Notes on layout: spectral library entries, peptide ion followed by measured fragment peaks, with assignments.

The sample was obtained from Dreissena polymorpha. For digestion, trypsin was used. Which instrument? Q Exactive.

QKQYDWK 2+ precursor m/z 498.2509
69.070	2	?
70.066	14	?
72.081	9	?
74.061	2	?
83.061	2	?
84.045	18	Imm-Q-NH3
84.081	74	Imm-K-NH3
84.087	3	?
86.097	75	?
88.040	2	Imm-D
88.088	2	?
101.071	19	a1
101.108	3	Imm-K
102.055	9	?
105.066	3	?
110.072	36	?
120.081	2	?
127.086	8	?
128.081	3	?
129.066	3	?
129.102	100	y1-H2O
130.065	6	?
130.086	22	y1-NH3
136.076	5	Imm-Y
138.066	2	?
147.113	35	y1
159.092	25	Imm-W
170.060	6	?
173.129	2	?
175.120	12	?
185.092	2	?
185.164	2	?
195.113	3	?
205.099	2	?
210.123	8	?
212.102	2	?
221.141	2	?
222.123	13	?
227.102	3	?
239.150	24	b2-H2O
240.133	18	b2-NH3
245.075	2	?
248.149	3	?
257.159	3	b2
261.090	2	?
266.162	2	?
288.170	10	?
288.203	5	?
290.080	2	?
298.154	3	?
304.161	2	?
309.152	2	?
316.165	11	y2-NH3
333.158	3	?
333.192	54	y2
350.182	7	?
358.142	6	?
368.190	3	b3-NH3
389.146	3	?
390.131	2	?
407.156	2	internal QYD
448.218	7	y3
471.226	3	?
489.246	8	prec-H2O^2
489.736	3	prec-NH3^2
503.287	7	?
535.252	2	internal KQYD
611.279	8	y4
615.294	2	?
616.272	2	?
619.269	3	?
631.352	2	?
632.332	6	?
645.303	16	b5-H2O
646.289	8	b5-NH3
657.326	3	?
696.263	6	?
721.319	3	?
722.312	8	y5-NH3
730.412	9	?
739.342	3	y5
744.431	3	?
747.360	7	?
748.348	3	?
831.383	3	b6-H2O
858.486	6	?
866.430	6	?
881.337	7	?
Conf.: confident, 98%

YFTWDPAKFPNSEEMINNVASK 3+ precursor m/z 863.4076
183.149	15	?
185.092	7	?
186.123	14	?
187.144	8	?
197.130	6	?
199.180	20	?
200.139	16	?
201.123	8	?
204.134	8	?
212.103	18	?
213.088	7	?
217.135	7	?
227.175	22	?
228.134	7	?
229.093	7	?
234.145	17	y2
235.107	6	?
240.171	8	?
242.150	8	?
244.093	7	?
249.123	8	?
249.160	7	?
260.139	19	?
261.122	7	?
275.171	17	?
283.144	100	a2
284.120	7	?
288.132	14	?
288.202	25	?
297.192	32	internal PAK
302.114	8	?
305.181	25	y3
311.137	43	b2
394.175	6	b3-H2O
403.162	17	internal TWD
412.186	18	b3
426.249	17	?
444.262	35	internal PAKF
559.285	13	?
575.315	6	?
632.333	35	y6
690.322	6	?
700.337	6	?
745.419	18	y7
763.418	6	?
782.397	17	?
809.902	6	?
828.422	17	?
833.974	7	?
838.935	6	?
841.965	14	?
842.426	6	?
845.416	15	y15-H2O^2
846.446	27	?
846.963	6	?
847.433	14	?
854.462	18	?
855.470	62	?
856.420	6	?
858.502	17	?
876.452	25	y8
879.460	6	?
882.404	7	?
895.452	6	?
903.451	8	?
938.464	27	y17^2
960.474	13	?
961.477	14	?
962.493	7	?
963.495	7	?
979.479	6	?
987.475	6	?
994.490	8	?
1005.502	23	y9
1006.526	8	?
1029.635	8	?
1031.445	7	?
1042.518	7	?
1043.012	22	?
1045.473	7	?
1047.525	13	?
1069.571	7	?
1072.620	17	?
1120.571	13	?
1123.520	8	?
1124.542	17	?
1131.529	8	?
1134.554	8	y10
1139.529	7	y20^2
1141.559	18	?
1146.613	14	?
1161.553	7	?
1181.082	19	?
1221.593	7	y11
1335.626	7	y12
1386.738	8	?
1415.654	22	y13-NH3
1432.666	62	y13
1579.725	14	y14
1580.749	14	?
Conf.: confident, 99%

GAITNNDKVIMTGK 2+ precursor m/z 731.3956
101.071	14	a2
102.055	5	?
104.053	4	Imm-M
110.071	18	?
120.081	70	?
127.087	7	?
129.065	6	b2
129.102	99	y1-H2O
130.086	19	y1-NH3
136.076	11	?
147.112	51	y1
157.133	4	?
169.097	6	?
175.119	31	?
186.123	20	y2-H2O
187.144	14	internal IT-CO
197.128	14	internal IT-H2O
200.139	23	?
204.114	5	?
204.134	100	y2
213.335	25	?
215.139	32	internal IT
216.097	19	internal TN
226.081	5	?
226.118	6	?
229.094	5	internal NN
240.133	5	?
242.150	39	b3
248.159	13	?
249.124	36	?
272.161	7	?
277.118	26	?
287.171	5	y3-H2O
305.182	87	y3
325.186	8	b4-H2O
330.141	5	internal TNN
343.195	24	b4
343.236	7	?
359.171	4	?
361.241	19	?
371.227	19	?
375.199	4	?
391.160	19	?
418.207	8	y4-H2O
436.222	75	y4
445.166	20	internal TNND
501.281	13	?
503.261	19	?
504.256	5	?
517.335	14	?
549.305	39	y5
553.277	6	b6-H2O
554.257	8	b6-NH3
556.235	4	?
560.290	15	y10^2
571.280	7	b6
573.259	6	?
593.795	7	?
601.812	6	y11-H2O^2
602.300	7	y11-NH3^2
602.805	9	y11-NH3^2 M+1
610.821	39	y11^2
630.486	5	?
631.351	16	y6-NH3
648.373	27	y6
655.308	8	?
658.335	5	b13^2
667.337	17	?
667.856	8	?
672.325	16	?
684.365	6	?
722.381	5	prec-H2O^2
722.880	17	prec-NH3^2
723.365	8	?
723.854	5	?
768.392	7	?
776.462	20	y7
785.407	23	?
787.905	5	?
814.402	5	b8
815.401	6	?
822.917	6	?
823.419	19	?
830.472	7	?
891.497	14	y8
913.473	34	b9
916.444	16	?
917.458	5	?
1005.530	18	y9
1026.550	18	b10
1074.536	6	?
1102.556	15	y10-NH3
1119.577	36	y10
1157.595	13	b11
1203.603	17	y11-NH3
1204.600	18	y11-NH3 M+1
1220.625	48	y11
Conf.: fairly confident, 90%

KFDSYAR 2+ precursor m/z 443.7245
70.066	4	?
72.081	2	?
84.081	100	Imm-K-NH3
85.065	3	?
86.097	5	?
101.108	5	a1
102.092	3	?
110.071	5	?
112.087	2	Imm-R-NH3
120.081	6	Imm-F
129.102	49	?
136.076	4	Imm-Y
158.092	3	y1-NH3
175.119	12	y1
229.130	4	y2-NH3
231.150	6	?
259.141	1	b2-NH3
348.117	1	?
350.134	1	internal FDS
392.194	1	y3-NH3
409.219	2	y3
435.212	3	prec-NH3^2
496.251	25	y4
611.278	26	y5
758.346	24	y6
768.325	2	?
Conf.: confident, 99%